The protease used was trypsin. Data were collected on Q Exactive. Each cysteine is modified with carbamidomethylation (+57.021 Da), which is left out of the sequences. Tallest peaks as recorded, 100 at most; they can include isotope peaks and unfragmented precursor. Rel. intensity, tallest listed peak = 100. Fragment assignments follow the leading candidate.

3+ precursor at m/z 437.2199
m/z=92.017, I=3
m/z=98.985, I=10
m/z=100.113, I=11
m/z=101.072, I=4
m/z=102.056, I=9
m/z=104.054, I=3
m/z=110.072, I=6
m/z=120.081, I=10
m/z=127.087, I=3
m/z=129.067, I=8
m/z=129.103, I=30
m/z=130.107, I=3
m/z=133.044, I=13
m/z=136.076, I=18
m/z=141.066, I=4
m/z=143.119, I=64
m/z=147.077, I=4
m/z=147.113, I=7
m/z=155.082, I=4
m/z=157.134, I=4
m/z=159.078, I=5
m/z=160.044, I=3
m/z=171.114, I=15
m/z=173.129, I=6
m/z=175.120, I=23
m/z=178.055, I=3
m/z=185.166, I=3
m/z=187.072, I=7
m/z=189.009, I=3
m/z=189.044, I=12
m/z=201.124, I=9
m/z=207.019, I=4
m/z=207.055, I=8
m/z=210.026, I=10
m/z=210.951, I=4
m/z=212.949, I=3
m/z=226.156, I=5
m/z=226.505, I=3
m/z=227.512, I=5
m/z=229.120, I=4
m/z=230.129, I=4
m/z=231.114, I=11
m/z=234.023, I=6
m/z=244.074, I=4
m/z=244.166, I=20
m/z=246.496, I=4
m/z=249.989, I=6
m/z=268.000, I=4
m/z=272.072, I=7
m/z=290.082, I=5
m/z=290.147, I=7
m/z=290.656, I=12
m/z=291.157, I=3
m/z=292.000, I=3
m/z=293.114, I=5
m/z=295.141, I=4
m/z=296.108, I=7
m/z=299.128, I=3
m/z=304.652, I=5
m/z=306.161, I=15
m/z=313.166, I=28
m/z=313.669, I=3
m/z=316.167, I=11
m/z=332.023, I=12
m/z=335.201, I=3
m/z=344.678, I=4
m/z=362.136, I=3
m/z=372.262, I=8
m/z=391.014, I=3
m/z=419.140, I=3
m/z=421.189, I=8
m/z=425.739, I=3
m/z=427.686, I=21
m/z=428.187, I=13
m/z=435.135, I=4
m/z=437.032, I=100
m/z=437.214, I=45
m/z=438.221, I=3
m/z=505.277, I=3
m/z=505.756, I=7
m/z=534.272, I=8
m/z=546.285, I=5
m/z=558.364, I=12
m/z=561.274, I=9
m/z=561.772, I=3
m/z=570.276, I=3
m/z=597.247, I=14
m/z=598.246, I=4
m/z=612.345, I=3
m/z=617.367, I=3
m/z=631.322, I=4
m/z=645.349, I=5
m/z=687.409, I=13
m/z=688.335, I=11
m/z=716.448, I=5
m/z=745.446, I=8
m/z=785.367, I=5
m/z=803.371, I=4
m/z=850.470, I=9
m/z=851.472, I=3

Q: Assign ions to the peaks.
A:
mz,ion
147.113,y1 +K
244.166,y2 +P
372.262,y3 +K
558.364,y5 +SV
687.409,y6 +E
850.470,y7 +Y
425.739,y7^2
505.756,y8^2 +C
570.276,y9^2 +E
171.114,b2 +GL
129.103,y1-18
226.156,y2-18
335.201,y6-18^2
561.274,y9-18^2
143.119,a2
102.056,immonium E
133.044,immonium C(cam)
136.076,immonium Y
130.107,y1-18 M+1
561.772,y9-18^2 M+1
851.472,y7 M+1

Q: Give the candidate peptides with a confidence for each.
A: GLECYESVKPK (99%)
Probably co-isolated: ADGPLDMR (2+), giving y1 175.120, b2 187.072, y2 306.161, y3 421.189, y4 534.272, y5 631.322, y7 803.371